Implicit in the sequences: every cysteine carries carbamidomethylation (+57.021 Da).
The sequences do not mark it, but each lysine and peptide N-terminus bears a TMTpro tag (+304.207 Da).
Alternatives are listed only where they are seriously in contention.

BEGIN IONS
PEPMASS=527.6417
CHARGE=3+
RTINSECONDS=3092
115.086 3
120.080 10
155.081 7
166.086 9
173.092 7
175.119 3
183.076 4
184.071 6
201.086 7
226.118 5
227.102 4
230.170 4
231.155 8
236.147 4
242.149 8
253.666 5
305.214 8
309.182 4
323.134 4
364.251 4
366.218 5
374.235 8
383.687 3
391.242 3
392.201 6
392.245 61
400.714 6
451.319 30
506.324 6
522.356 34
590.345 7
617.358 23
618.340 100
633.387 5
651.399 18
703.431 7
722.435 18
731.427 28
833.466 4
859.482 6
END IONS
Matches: {"SPELQAEAK": "secure"}
Modified residues: only the fixed ones
Calculated mass: 1579.9067 Da
Error: -2.1 ppm
Explained intensity: 73%
From protein: Apolipoprotein A-II (APOA2, P02652)
Taxon: Homo sapiens
Peak labels:
| m/z | ion |
|---|---|
| 451.319 | y1 |
| 522.356 | y2 |
| 651.399 | y3 |
| 722.435 | y4 |
| 392.245 | b1 |
| 618.340 | b3 |
| 731.427 | b4 |
| 859.482 | b5 |
| 633.387 | y3-18 |
| 833.466 | y5-17 |
| 364.251 | a1 |
| 590.345 | a3 |
| 703.431 | a4 |
| 173.092 | AE-28 internal |
| 183.076 | AE-18 internal |
| 201.086 | AE internal |
| 227.102 | PE internal |
| 242.149 | LQ internal |
| 305.214 | cleaved tag |

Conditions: Species: Homo sapiens. The enzyme used for digestion was trypsin. The instrument was Orbitrap Exploris 480, and the fragmentation method was HCD.